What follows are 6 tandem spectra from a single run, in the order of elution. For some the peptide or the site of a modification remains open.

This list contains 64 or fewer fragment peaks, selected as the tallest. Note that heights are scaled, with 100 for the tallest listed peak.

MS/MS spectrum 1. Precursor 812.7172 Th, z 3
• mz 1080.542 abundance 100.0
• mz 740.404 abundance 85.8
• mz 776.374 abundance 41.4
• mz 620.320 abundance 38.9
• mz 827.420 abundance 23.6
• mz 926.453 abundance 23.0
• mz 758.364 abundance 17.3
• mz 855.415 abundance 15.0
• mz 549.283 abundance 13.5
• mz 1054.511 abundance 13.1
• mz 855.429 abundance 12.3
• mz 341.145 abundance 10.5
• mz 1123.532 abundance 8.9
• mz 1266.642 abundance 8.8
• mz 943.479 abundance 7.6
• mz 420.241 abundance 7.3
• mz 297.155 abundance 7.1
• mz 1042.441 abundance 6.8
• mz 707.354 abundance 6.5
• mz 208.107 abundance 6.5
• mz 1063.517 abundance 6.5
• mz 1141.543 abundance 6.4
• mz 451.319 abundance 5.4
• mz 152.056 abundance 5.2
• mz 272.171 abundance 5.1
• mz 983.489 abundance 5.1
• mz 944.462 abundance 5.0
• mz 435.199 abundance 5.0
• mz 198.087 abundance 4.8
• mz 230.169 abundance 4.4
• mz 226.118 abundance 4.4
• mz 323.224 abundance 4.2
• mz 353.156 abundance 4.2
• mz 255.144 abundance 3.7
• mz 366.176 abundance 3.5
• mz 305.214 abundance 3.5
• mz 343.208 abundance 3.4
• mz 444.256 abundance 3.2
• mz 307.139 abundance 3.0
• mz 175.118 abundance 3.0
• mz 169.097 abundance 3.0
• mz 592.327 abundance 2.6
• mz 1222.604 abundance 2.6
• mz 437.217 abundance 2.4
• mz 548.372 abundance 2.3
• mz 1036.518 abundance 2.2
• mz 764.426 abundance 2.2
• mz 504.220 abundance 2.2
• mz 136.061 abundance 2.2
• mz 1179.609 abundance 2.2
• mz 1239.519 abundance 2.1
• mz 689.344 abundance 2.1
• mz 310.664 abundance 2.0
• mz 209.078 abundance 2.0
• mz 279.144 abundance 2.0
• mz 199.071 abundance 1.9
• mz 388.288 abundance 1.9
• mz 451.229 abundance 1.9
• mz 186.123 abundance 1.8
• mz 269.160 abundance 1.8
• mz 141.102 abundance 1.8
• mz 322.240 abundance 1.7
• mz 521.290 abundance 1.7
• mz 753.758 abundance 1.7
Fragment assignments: {"175.12": "y1", "272.17": "y2", "343.21": "y3", "444.26": "y4", "740.40": "y7", "855.43": "y8", "983.49": "y9", "1080.54": "y10", "1179.61": "y11", "1266.64": "y12", "420.24": "b1", "549.28": "b2", "620.32": "b3", "707.35": "b4", "1042.44": "b7", "255.14": "y2-NH3", "1063.52": "y10-NH3", "689.34": "b4-H2O", "776.37": "b5-H3PO4", "944.46": "b7-H3PO4", "1239.52": "b9-H2O", "521.29": "a2", "592.33": "a3", "141.10": "int(PA-CO)", "169.10": "int(PA)", "226.12": "int(PQ)", "297.16": "int(PAQ)", "341.15": "int(PQD)", "305.21": "intact tag"}
Call: [TMTpro]-DEASS[Phospho]PAQSVPQDPAQTAPR
Confidence: confident, 98%
Measured neutral mass: 2435.130 Da

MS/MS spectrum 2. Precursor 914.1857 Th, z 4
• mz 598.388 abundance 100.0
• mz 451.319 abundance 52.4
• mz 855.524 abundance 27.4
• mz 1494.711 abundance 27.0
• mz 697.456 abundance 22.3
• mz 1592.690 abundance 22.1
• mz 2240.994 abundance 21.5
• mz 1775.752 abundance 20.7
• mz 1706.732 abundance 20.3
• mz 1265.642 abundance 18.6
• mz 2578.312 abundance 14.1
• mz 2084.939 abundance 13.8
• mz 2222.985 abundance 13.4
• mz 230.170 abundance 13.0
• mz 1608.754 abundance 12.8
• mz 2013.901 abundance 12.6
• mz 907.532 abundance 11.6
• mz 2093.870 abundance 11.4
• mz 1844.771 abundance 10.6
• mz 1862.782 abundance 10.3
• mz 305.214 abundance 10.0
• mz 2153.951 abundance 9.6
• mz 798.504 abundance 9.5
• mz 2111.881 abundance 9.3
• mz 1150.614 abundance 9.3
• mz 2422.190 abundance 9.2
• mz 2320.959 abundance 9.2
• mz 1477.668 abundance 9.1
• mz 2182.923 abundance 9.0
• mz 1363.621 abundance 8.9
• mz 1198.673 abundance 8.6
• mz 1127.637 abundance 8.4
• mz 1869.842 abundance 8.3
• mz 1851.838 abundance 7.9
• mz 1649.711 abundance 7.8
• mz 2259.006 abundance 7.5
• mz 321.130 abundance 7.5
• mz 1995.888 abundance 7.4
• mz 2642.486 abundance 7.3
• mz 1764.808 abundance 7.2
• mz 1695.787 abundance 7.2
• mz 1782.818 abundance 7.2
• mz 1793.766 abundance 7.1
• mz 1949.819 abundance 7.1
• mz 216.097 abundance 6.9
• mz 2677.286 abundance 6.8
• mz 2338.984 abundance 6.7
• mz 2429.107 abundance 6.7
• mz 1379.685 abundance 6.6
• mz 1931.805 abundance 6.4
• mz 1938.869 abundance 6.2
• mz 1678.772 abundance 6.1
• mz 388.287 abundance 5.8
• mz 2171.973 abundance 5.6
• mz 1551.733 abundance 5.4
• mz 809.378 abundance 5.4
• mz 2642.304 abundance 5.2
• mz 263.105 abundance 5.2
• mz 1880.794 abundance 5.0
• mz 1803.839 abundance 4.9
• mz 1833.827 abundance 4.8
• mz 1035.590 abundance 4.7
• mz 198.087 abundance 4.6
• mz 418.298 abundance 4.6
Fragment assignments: {"451.32": "y1", "598.39": "y2", "697.46": "y3", "798.50": "y4", "855.52": "y5", "1127.64": "y8", "1198.67": "y9", "418.30": "b1", "1363.62": "b8", "1477.67": "b9", "1592.69": "b10", "1649.71": "b11", "1706.73": "b12", "1793.77": "b13", "1880.79": "b14", "2111.88": "b17", "2182.92": "b18", "907.53": "b5-H3PO4", "1035.59": "b6-H3PO4", "1150.61": "b7-H3PO4", "1265.64": "b8-H3PO4", "1379.69": "b9-H3PO4", "1494.71": "b10-H3PO4", "1551.73": "b11-H3PO4", "1608.75": "b12-H3PO4", "1695.79": "b13-H3PO4", "1775.75": "b13-H2O", "1782.82": "b14-H3PO4", "1862.78": "b14-H2O", "1869.84": "b15-H3PO4", "1949.82": "b15-H2O", "2013.90": "b17-H3PO4", "2093.87": "b17-H2O", "2084.94": "b18-H3PO4", "2171.97": "b19-H3PO4", "2259.01": "b20-H3PO4", "2338.98": "b20-H2O", "2429.11": "b22-H3PO4", "198.09": "int(SQ-H2O)", "216.10": "int(SQ)", "305.21": "intact tag"}
Call: [TMTpro]-LTRYS[Phospho]QDDNDGGSSSSGASSVAGSQGTVFK[TMTpro]
Confidence: likely, 70%
Next best: [TMTpro]-LT[Phospho]RYSQDDNDGGSSSSGASSVAGSQGTVFK[TMTpro], unlikely, 25%
Same sequence; the site is what is uncertain.
Measured neutral mass: 3652.714 Da

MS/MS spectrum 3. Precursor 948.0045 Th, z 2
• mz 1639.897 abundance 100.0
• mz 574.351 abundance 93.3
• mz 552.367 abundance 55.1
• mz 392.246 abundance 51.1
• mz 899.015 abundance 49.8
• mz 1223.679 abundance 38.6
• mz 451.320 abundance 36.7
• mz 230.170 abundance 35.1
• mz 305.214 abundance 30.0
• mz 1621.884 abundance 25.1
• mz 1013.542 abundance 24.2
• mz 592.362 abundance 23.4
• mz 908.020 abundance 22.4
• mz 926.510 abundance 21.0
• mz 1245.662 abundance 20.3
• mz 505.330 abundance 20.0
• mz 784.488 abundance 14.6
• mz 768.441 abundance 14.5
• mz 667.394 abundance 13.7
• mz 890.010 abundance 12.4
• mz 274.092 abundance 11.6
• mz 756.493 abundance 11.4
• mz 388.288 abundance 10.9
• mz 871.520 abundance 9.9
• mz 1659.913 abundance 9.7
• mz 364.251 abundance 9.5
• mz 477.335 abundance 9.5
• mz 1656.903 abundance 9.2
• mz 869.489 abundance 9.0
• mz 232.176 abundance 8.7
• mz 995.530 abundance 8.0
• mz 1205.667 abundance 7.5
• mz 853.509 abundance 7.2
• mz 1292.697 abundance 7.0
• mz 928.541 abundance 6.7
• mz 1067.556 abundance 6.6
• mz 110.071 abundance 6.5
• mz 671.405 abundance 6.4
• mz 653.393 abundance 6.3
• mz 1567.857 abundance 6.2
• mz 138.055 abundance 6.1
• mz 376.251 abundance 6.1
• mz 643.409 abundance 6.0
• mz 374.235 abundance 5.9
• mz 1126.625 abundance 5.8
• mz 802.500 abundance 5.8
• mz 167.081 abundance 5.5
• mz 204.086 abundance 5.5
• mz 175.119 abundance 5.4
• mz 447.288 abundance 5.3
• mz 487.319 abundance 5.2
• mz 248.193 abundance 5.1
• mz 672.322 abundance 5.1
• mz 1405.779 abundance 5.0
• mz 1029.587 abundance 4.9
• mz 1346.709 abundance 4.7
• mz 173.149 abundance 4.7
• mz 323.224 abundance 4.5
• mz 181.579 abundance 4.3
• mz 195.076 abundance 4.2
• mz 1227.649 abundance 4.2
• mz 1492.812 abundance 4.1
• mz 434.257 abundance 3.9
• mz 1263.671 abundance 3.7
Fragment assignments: {"451.32": "y1", "552.37": "y2", "667.39": "y3", "768.44": "y4", "869.49": "y5", "926.51": "y6", "1013.54": "y7", "1126.63": "y8", "1223.68": "y9", "392.25": "b1", "505.33": "b2", "672.32": "b3", "995.53": "y7-H2O", "1205.67": "y9-H2O", "1292.70": "y10-H3PO4", "1405.78": "y11-H3PO4", "487.32": "b2-H2O", "574.35": "b3-H3PO4", "671.41": "b4-H3PO4", "784.49": "b5-H3PO4", "871.52": "b6-H3PO4", "928.54": "b7-H3PO4", "1029.59": "b8-H3PO4", "1245.66": "b10-H3PO4", "1346.71": "b11-H3PO4", "364.25": "a1", "477.34": "a2", "899.02": "parent-H3PO4²⁺", "305.21": "intact tag"}
Call: [TMTpro]-SLS[Phospho]PLSGTTDTK[TMTpro]
Confidence: confident, 99%
Measured neutral mass: 1893.994 Da

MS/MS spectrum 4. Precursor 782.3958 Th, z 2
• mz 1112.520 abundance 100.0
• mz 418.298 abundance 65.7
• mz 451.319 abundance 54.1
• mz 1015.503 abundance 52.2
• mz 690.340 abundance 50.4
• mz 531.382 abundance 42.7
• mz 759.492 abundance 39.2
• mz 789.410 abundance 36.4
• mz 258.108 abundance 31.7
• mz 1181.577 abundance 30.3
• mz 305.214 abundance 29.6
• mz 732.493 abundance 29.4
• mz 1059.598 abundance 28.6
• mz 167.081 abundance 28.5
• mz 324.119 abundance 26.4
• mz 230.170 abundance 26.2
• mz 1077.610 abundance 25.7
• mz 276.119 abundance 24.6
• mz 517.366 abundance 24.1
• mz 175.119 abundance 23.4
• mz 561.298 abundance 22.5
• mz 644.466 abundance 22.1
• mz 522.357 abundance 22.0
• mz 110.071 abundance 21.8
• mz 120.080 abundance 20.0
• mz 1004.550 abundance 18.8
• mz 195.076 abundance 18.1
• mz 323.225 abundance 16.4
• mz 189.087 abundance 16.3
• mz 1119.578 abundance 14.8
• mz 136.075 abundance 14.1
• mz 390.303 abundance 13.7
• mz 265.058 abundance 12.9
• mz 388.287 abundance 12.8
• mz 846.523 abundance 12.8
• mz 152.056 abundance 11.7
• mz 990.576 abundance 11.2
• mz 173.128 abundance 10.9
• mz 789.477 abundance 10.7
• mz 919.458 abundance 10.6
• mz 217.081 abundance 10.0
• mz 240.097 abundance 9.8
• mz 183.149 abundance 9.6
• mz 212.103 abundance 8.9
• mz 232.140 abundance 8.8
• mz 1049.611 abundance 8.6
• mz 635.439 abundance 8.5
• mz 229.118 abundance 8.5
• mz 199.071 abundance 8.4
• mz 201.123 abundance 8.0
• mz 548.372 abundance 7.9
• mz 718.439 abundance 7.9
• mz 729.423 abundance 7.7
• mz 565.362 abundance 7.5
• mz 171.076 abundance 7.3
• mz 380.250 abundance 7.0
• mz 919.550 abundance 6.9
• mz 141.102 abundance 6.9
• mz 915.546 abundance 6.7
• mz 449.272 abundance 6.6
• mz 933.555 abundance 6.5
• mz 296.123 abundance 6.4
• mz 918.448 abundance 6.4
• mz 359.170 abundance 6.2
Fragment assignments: {"418.30": "b1", "531.38": "b2", "644.47": "b3", "759.49": "b4", "846.52": "b5", "933.56": "b6", "990.58": "b7", "1077.61": "b8", "189.09": "y2-H2O", "276.12": "y3-H3PO4", "915.55": "b6-H2O", "1059.60": "b8-H2O", "390.30": "a1", "1049.61": "a8", "305.21": "intact tag"}
Call: [TMTpro]-LIIDSSGSIS[Phospho]ST
Confidence: possible, 50%
Next best: [TMTpro]-LIIDSSGSISS[Phospho]T, possible, 40%; [TMTpro]-LIIDSSGSISST[Phospho], unlikely, 5%
Same sequence; the site is what is uncertain.
Measured neutral mass: 1562.777 Da

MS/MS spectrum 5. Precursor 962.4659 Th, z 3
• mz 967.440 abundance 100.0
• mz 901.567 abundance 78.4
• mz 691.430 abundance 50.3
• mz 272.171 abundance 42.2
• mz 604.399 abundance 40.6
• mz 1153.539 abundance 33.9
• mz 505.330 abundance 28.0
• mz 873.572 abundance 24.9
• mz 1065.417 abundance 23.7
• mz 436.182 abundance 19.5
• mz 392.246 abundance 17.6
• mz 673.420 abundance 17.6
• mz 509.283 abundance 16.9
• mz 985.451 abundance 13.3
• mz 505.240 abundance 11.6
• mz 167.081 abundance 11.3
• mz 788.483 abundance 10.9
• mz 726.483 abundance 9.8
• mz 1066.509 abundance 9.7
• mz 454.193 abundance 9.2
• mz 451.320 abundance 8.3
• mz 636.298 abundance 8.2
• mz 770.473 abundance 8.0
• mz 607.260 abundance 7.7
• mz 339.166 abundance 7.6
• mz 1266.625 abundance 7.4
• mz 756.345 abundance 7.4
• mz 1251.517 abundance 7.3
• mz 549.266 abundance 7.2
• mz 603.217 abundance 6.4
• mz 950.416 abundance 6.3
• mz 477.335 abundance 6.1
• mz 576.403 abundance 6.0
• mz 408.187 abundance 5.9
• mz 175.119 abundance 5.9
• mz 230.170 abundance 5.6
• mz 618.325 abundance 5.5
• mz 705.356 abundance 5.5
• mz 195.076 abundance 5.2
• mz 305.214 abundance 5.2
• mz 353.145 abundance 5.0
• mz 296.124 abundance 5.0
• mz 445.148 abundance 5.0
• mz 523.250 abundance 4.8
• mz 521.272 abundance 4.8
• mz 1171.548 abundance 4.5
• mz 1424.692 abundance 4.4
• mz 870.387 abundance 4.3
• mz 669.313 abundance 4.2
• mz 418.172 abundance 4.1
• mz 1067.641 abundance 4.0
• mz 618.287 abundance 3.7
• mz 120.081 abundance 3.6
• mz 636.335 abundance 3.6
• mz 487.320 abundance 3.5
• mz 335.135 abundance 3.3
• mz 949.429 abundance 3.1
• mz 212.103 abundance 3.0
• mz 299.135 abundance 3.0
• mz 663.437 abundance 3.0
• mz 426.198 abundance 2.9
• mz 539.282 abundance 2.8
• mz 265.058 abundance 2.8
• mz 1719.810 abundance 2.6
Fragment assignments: {"175.12": "y1", "272.17": "y2", "607.26": "y5", "1065.42": "y9", "1251.52": "y11", "392.25": "b1", "505.33": "b2", "604.40": "b3", "691.43": "b4", "788.48": "b5", "901.57": "b6", "509.28": "y5-H3PO4", "669.31": "y6-H3PO4", "756.35": "y7-H3PO4", "870.39": "y8-H3PO4", "967.44": "y9-H3PO4", "1066.51": "y10-H3PO4", "1153.54": "y11-H3PO4", "1266.63": "y12-H3PO4", "1424.69": "y14-H3PO4", "487.32": "b2-H2O", "673.42": "b4-H2O", "770.47": "b5-H2O", "1067.64": "b8-H3PO4", "477.34": "a2", "576.40": "a3", "663.44": "a4", "873.57": "a6", "212.10": "int(PN)", "265.06": "int(PS[Phospho])", "299.14": "int(PNS)", "305.21": "intact tag"}
Call: [TMTpro]-SLVSPIPS[Phospho]PTGTISVPNSC[Carbamidomethyl]PAS[Phospho]PR
Confidence: probable, 90%
Next best: [TMTpro]-SLVSPIPSPT[Phospho]GTISVPNSC[Carbamidomethyl]PAS[Phospho]PR, unlikely, 5%
Same sequence; the site is what is uncertain.
Measured neutral mass: 2884.376 Da

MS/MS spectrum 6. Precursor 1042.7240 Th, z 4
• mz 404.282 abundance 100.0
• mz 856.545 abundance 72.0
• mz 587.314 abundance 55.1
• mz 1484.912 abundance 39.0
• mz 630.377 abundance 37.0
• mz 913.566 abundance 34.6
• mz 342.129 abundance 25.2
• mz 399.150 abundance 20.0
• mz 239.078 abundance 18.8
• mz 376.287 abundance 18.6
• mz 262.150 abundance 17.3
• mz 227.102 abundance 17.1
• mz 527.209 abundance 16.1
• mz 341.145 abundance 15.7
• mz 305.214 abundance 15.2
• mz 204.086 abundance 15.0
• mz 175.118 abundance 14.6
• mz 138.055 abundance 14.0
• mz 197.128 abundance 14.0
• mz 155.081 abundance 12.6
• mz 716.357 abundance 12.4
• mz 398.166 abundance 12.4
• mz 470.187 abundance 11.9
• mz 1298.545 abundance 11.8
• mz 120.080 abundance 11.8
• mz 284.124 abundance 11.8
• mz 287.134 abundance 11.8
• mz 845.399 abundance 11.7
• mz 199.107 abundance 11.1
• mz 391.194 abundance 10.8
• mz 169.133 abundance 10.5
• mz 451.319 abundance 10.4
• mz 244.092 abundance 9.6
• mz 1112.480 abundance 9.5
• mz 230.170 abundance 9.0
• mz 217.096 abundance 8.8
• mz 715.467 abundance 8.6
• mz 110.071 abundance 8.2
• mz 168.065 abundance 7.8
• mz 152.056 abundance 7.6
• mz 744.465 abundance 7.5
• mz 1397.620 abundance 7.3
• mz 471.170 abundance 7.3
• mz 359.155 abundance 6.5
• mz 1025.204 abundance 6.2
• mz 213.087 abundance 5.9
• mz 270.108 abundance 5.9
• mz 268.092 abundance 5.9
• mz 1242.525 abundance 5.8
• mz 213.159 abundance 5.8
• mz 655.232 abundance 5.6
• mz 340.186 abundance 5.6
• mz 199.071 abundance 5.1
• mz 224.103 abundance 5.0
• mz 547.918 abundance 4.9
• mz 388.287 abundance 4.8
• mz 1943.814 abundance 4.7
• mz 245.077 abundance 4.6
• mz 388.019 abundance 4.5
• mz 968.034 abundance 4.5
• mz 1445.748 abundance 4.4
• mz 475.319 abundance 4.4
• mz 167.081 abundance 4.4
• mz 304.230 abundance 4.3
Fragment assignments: {"175.12": "y1", "262.15": "y2", "391.19": "y3", "587.31": "y5", "716.36": "y6", "845.40": "y7", "404.28": "b1", "630.38": "b3", "856.55": "b5", "913.57": "b6", "376.29": "a1", "155.08": "int(GP)", "169.13": "int(PV-CO)", "197.13": "int(PV)", "199.11": "int(PE-CO)", "213.09": "int(PD)", "213.16": "int(LV)", "227.10": "int(PE)", "244.09": "int(DQ)", "245.08": "int(ED)", "270.11": "int(GPD)", "284.12": "int(GPE)", "340.19": "int(PEL)", "341.15": "int(PDQ)", "342.13": "int(PED)", "398.17": "int(GPDQ)", "399.15": "int(GPED)", "470.19": "int(PEDQ)", "471.17": "int(PEDE)", "305.21": "intact tag"}
Call: [TMTpro]-VPELLGPEDQLVLGPDQPEDEVGES[Phospho]S[Phospho]EEEPVESR
Confidence: probable, 90%
Measured neutral mass: 4166.867 Da

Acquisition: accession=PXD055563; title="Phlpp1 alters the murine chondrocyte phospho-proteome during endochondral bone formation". This one is from Mus musculus. Sample conditions: material: chondrocytes; extract: phosphopeptide enriched (Fe-NTA); fraction: 12. Peptides were produced with trypsin as the protease. Instrument | Orbitrap Fusion Lumos.